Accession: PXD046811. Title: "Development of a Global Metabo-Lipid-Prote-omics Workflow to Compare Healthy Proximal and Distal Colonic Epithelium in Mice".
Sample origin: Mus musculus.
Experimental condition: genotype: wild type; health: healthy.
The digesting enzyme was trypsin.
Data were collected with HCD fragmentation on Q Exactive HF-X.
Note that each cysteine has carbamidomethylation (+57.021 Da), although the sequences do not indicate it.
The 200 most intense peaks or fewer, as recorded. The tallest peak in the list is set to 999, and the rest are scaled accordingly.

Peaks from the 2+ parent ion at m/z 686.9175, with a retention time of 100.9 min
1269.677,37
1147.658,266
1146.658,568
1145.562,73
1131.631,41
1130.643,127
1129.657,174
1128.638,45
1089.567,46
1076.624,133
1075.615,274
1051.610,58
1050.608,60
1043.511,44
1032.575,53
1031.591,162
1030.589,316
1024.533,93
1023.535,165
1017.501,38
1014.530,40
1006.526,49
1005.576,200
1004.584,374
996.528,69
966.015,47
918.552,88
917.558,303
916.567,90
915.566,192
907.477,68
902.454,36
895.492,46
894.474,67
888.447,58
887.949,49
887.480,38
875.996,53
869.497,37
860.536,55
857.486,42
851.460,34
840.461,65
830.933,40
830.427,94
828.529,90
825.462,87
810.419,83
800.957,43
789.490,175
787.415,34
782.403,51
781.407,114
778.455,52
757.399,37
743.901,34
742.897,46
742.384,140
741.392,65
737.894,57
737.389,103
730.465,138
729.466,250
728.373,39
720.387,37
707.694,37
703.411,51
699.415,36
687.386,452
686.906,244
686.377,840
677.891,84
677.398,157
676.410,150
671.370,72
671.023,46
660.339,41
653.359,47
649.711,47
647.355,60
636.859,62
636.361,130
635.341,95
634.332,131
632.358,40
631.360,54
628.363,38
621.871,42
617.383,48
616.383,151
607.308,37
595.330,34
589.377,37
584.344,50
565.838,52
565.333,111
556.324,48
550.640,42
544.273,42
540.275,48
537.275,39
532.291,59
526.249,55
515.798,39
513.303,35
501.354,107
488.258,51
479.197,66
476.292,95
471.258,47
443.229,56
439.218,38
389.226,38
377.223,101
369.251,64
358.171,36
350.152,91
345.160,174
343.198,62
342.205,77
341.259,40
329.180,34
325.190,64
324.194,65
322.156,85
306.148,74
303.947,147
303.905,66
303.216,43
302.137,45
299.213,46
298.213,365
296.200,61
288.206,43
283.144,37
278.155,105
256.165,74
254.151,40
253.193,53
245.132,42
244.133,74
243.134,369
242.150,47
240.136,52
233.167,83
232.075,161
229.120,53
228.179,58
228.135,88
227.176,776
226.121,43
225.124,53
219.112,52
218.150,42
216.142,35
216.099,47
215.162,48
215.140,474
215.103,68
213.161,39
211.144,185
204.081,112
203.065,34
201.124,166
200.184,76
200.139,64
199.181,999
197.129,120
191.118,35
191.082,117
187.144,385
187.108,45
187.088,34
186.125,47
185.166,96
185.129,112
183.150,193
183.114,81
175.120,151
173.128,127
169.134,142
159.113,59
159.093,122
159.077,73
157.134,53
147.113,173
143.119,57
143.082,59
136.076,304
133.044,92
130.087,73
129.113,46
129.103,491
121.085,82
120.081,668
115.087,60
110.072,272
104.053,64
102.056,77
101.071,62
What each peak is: 147.11 -> y1, 278.16 -> y2, 377.22 -> y3, 476.29 -> y4, 589.38 -> y5, 676.41 -> y6, 789.49 -> y7, 860.54 -> y8, 917.56 -> y9, 1004.58 -> y10, 1075.62 -> y11, 1146.66 -> y12, 227.18 -> b2, 298.21 -> b3, 369.25 -> b4, 513.30 -> b6, 584.34 -> b7, 129.10 -> y1-H2O, 130.09 -> y1-NH3, 1128.64 -> y12-H2O, 199.18 -> a2, 341.26 -> a4, 216.10 -> internal ASG, 242.15 -> internal GAL, 256.17 -> internal LAA, 329.18 -> internal SGAL, 343.20 -> internal LAAS, 104.05 -> imm M, 200.18 -> a2 13C, 228.18 -> b2 13C, 299.21 -> b3 13C, 1076.62 -> y11 13C, 1147.66 -> y12 13C
Top candidate: ILAASGALSLVVMK (confidence 99%)
Elemental formula: C62H113N15O17S | Monoisotopic mass: 1371.8160 Da | Precursor mass error: +3.3 ppm | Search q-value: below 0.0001 | Organism: Mus musculus | Neutral mass: 1371.820 Da | Order not shown by the fragments: none